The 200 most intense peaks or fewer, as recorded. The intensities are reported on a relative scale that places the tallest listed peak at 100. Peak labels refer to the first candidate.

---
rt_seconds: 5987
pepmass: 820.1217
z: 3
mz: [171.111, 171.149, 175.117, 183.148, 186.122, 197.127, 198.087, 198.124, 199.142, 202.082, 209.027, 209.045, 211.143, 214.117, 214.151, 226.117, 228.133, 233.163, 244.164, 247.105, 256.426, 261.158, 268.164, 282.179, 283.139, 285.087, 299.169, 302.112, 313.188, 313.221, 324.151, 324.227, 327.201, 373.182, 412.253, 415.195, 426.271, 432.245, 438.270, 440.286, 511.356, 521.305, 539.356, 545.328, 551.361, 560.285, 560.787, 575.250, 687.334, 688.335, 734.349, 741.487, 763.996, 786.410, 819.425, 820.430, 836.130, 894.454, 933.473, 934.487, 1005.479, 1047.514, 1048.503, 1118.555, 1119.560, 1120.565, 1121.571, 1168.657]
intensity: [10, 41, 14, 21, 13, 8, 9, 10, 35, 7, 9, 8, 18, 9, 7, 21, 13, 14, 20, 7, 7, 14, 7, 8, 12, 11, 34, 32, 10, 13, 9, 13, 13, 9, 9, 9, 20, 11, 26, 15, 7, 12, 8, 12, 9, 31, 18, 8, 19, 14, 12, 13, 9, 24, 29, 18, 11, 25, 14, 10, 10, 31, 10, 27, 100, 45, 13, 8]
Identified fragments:
a2	171.149
b2	199.142
IGG internal	228.133
y2	244.164
GLP internal	268.164
PQG internal	283.139
y3-H2O	313.188
LPI internal	324.227
VIGG internal	327.201
b5	426.271
y4	432.245
PIIN internal	438.270
a6	511.356
b6	539.356
y5	545.328
y10(2+)	560.285
y10(2+) M+1	560.787
y8	894.454
y9-NH3	1005.479
y10	1119.560
y10 M+1	1120.565
y10 M+2	1121.571
Possible identities:
#1 VVIGGLPIINTYVPQGYEITSPK (probable)
Share of listed intensity explained: 44%; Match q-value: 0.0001; Protein match: Exodeoxyribonuclease III (xthA, A0A0K2GJN9); Protein's organism: Nitrospira moscoviensis; Stretches of unproven order: I3-G5, P7-V13, P14-Q15, G16-E18, T20-S21, P22-K23

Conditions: The sample is from Nitrospira moscoviensis. Sample conditions: run type: fraction series; strain: M-1; genome: NZ_CP011801.1; material: cells; medium: NOB mineral salts medium with nitrite; setting: membrane bioreactor, steady state; extract: soluble protein fraction, high pH reversed-phase fractionated; fraction: high pH fraction 7. The peptides result from digestion with trypsin. The instrument was Q Exactive.